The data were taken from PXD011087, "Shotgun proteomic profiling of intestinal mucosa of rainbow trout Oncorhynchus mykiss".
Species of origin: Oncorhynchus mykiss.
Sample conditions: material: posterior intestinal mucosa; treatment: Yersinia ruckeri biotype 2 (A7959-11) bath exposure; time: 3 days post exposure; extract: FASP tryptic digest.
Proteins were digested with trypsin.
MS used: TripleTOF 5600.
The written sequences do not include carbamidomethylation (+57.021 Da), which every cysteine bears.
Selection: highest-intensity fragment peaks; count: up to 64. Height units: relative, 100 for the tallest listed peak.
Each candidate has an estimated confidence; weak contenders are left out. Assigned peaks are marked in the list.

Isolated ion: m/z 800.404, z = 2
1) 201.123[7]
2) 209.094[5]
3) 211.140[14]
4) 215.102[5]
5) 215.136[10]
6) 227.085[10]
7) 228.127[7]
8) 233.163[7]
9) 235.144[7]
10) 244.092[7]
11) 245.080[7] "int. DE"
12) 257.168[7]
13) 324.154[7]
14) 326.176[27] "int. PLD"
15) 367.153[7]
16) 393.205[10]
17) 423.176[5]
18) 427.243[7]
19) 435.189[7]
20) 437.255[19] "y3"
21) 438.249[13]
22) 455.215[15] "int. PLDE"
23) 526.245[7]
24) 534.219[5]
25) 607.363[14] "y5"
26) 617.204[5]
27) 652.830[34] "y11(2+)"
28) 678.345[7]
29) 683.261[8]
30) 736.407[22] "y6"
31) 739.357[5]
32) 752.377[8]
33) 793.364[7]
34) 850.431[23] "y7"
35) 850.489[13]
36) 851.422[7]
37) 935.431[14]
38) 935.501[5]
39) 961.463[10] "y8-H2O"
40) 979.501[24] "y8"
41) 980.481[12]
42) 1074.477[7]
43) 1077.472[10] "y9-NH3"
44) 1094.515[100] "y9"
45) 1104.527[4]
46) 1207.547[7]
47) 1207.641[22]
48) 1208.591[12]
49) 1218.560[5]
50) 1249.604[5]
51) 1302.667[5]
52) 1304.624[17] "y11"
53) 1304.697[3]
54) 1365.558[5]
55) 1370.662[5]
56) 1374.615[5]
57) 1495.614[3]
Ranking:
1. [Gln->pyro-Glu]-QAIPLDENEGIYVR: 0.99
Calculated monoisotopic mass: 1598.7940 Da
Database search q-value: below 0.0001
Neutral mass: 1598.793 Da
Order taken from the database: Q1-I3, P4-L5, G10-I11, Y12-R14